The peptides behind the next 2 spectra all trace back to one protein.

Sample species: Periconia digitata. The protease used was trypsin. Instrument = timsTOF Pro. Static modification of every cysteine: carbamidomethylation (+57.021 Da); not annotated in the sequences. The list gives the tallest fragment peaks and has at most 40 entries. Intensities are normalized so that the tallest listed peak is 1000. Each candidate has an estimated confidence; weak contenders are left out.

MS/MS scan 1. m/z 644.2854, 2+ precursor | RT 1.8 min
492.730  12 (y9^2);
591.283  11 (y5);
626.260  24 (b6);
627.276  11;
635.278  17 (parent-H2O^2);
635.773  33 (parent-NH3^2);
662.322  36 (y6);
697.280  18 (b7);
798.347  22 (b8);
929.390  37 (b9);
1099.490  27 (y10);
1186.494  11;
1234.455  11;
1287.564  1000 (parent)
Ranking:
1) TSDANHATMPSR [99%]

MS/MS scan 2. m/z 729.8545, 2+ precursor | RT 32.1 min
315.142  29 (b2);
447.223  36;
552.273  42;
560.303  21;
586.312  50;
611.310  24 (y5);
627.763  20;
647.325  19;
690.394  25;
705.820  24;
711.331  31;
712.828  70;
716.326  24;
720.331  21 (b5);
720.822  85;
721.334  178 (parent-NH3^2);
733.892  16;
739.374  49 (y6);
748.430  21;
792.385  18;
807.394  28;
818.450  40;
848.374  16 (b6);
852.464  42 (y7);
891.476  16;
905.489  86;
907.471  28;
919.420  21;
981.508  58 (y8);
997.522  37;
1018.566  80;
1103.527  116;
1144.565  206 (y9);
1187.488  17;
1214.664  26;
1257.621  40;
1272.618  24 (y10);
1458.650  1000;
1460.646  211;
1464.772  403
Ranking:
1) WQYEIQGMIYK [99%]

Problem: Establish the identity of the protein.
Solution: PhoD-like phosphatase domain-containing protein (PDIGIT_LOCUS5597, A0A9W4XTS9).

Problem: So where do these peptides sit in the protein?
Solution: WQYEIQGMIYK (119-129), TSDANHATMPSR (603-614).

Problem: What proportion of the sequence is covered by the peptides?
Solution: covered=23; length=727 residues; coverage=3%